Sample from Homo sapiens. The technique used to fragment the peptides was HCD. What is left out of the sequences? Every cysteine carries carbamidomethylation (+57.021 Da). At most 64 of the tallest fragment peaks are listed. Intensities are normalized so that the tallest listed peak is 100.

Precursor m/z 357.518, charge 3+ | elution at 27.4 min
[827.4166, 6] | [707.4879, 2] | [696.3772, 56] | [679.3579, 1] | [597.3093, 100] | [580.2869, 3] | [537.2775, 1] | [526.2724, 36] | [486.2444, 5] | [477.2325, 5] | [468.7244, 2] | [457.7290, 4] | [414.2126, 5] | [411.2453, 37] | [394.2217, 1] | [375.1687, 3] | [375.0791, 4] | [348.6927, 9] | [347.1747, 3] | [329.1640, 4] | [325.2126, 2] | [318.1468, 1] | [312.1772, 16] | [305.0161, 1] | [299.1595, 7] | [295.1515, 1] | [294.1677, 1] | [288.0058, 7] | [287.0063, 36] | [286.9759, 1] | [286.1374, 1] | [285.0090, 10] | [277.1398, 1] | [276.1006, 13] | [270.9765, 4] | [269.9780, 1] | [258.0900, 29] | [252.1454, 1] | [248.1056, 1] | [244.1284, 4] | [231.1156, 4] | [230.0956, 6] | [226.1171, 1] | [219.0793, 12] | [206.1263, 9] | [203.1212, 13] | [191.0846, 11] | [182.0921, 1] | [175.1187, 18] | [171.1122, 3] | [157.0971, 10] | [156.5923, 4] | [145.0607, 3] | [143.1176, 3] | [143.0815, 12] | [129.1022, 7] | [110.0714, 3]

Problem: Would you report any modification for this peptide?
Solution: No reportable modification.

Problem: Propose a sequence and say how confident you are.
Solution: {"VGSMVADVHR": 0.99}

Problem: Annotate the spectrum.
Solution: 597.31 -> y5, 696.38 -> y6, 411.25 -> y3, 526.27 -> y4, 258.09 -> GSM-H2O internal, 175.12 -> y1, 312.18 -> y2, 276.10 -> GSM internal, 203.12 -> MV-CO internal, 219.08 -> SM internal, 191.08 -> SM-CO internal, 157.10 -> b2, 348.69 -> y6(2+), 206.13 -> y3(2+), 299.16 -> y5(2+), 129.10 -> a2, 827.42 -> y7, 486.24 -> y9(2+), 477.23 -> y9-H2O(2+), 414.21 -> y7(2+), 244.13 -> b3, 231.12 -> MV internal, 457.73 -> y8(2+), 156.59 -> y2(2+), 580.29 -> y5-NH3, 375.17 -> b4, 110.07 -> imm. H, 347.17 -> a4, 143.12 -> VA-CO internal, 171.11 -> VA internal, 145.06 -> GS internal, 295.15 -> y2-NH3, 318.15 -> SMV internal, 679.36 -> y6-NH3, 294.17 -> y2-H2O, 226.12 -> b3-H2O, 286.14 -> VAD internal, 394.22 -> y3-NH3

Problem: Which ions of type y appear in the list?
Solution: y1, y2, y3, y4, y5, y6, y7, y8 and y9.

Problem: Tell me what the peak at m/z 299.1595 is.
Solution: At m/z 299.1595 the ion is y5(2+), which denotes the last 5 residues (ADVHR), charge 2+.